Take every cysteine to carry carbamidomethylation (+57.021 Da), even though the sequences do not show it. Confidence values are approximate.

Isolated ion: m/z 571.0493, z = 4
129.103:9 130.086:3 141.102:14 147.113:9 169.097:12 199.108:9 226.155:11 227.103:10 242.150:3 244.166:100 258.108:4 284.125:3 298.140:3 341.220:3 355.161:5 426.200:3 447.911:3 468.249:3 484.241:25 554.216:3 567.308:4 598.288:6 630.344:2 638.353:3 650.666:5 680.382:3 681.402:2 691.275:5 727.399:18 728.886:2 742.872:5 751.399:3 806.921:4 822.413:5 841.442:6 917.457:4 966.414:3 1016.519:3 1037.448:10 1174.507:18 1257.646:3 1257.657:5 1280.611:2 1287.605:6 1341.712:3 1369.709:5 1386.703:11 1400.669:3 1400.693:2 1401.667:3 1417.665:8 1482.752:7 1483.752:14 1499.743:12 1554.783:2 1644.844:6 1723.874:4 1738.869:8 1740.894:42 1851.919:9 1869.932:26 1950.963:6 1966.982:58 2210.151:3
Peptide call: APEGAIVLLHACAHNPTGIDPK
Confidence in the match: very high, 99%
Not ruled out: none
Modifications: only the fixed ones; Elemental formula: C100H161N29O30S; Theoretical neutral mass: 2280.1685 Da; Precursor mass error: -0.2 ppm; Protein: Aspartate aminotransferase (LOC113493187, A0A7E5VEX4); Residues: 200-221; Taxon: Trichoplusia ni; Measured neutral mass: 2280.168 Da
Ion assignments: 129.103 (y1-H2O) | 130.086 (y1-NH3) | 141.102 (a2) | 147.113 (y1) | 169.097 (b2) | 199.108 (internal PT) | 226.155 (y2-H2O) | 227.103 (internal PE) | 242.150 (internal GAI) | 244.166 (y2) | 258.108 (internal EGA) | 284.125 (internal PEG) | 298.140 (b3) | 341.220 (internal GAIV) | 355.161 (b4) | 426.200 (b5) | 468.249 (internal PEGAI) | 484.241 (internal PTGID) | 630.344 (y6) | 638.353 (b7) | 727.399 (y7) | 822.413 (y15²⁺) | 841.442 (y8) | 1280.611 (y12) | 1417.665 (y13) | 1554.783 (b15) | 2210.151 (y21)

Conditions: The study's record names Spodoptera frugiperda and Trichoplusia ni. Recorded for this sample: strain: High Five; material: cells; extract: tryptic peptides, high pH reversed-phase prefractionated; method: MaxQuant Andromeda peak list, HCD FTMS. The protein sample was treated with trypsin for digestion. Note that fragments of known charge are reported as if singly charged.